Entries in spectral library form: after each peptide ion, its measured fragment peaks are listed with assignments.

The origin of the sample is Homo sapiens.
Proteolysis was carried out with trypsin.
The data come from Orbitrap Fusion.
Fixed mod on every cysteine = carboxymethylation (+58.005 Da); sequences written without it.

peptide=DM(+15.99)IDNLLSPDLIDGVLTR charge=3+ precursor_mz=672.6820
164.179 12
173.444 29
205.315 11
213.086 32 int(PD)
263.068 17 b_2
275.562 14
295.024 14
300.117 16 int(SPD)
326.172 27 int(PDL)
332.613 11
367.688 11
389.247 20 y_3
413.208 14
445.074 11
545.340 47 y_5
549.813 46 y_10²⁺
573.230 12
605.218 18 b_5
660.368 100 y_6
718.308 53 b_6
773.452 65 y_7
831.401 18 b_7
886.528 23 y_8
1001.552 20 y_9
1098.612 52 y_10
1185.660 17 y_11
1474.459 14
1708.782 13
Chance of being right: 99%

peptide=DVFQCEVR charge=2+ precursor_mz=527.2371
101.071 2 imm. Q
120.080 43 imm. F
127.086 2
129.102 3
136.075 1
142.086 2
165.102 10
169.096 3
173.127 1
173.417 2
175.118 10 y_1
187.107 100 a_2
194.080 1
215.102 29 b_2
247.143 1 int(VF)
257.161 1 y_2-NH3
259.107 5
274.187 15 y_2
276.134 21 int(FQ)
317.148 3
327.139 2
337.649 4 y_5-H2O²⁺
338.145 2 y_5-NH3²⁺
346.654 4 y_5²⁺
362.169 2 b_3
403.168 1
403.229 5 y_3
411.676 10 y_6-NH3²⁺
420.189 17 y_6²⁺
437.145 1 int(FQC)
479.256 2
564.244 64 y_4
566.188 1 int(FQCE)
667.673 1
674.291 7 y_5-H2O
675.276 17 y_5-NH3
692.302 48 y_5
731.426 1
747.369 1
751.914 1
804.337 6
822.357 2
839.368 95 y_6
948.428 4
949.414 2
1045.809 1
Chance of being right: 99%

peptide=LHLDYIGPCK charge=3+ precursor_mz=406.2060
127.086 19 int(GP-CO)
129.102 5 y_1-H2O
130.086 4 y_1-NH3
134.027 3
136.075 22 imm. Y
147.112 7 y_1
155.081 15 int(GP)
166.061 4
178.133 2
203.094 10 y_3²⁺
223.155 7 a_2
231.080 5 int(PC-CO)
231.604 7 y_4²⁺
234.124 10
249.160 1
251.150 39 b_2
259.075 6 int(PC)
272.106 2
277.085 2
288.101 10
290.117 4 y_2-H2O
298.086 3
298.663 1
299.156 3
307.668 6
308.127 18 y_2
316.096 13 int(GPC)
319.213 1
334.107 2
341.197 2
348.167 5
364.234 11 b_3
366.177 10 int(HLD)
369.192 5
370.204 1
376.163 1
387.170 2 y_3-H2O
392.182 3 int(LDY)
394.172 7
414.214 2
427.165 3
444.192 4 y_4-H2O
461.251 2 b_4-H2O
462.202 100 y_4
464.202 2
479.261 40 b_4
482.277 2
484.217 1
501.246 6
511.229 1
529.240 17 int(HLDY)
547.323 2
557.235 5
575.285 5 y_5
596.317 2
597.304 3
614.329 29 a_5
624.314 2 b_5-H2O
642.324 48 b_5
699.340 1
Chance of being right: 99%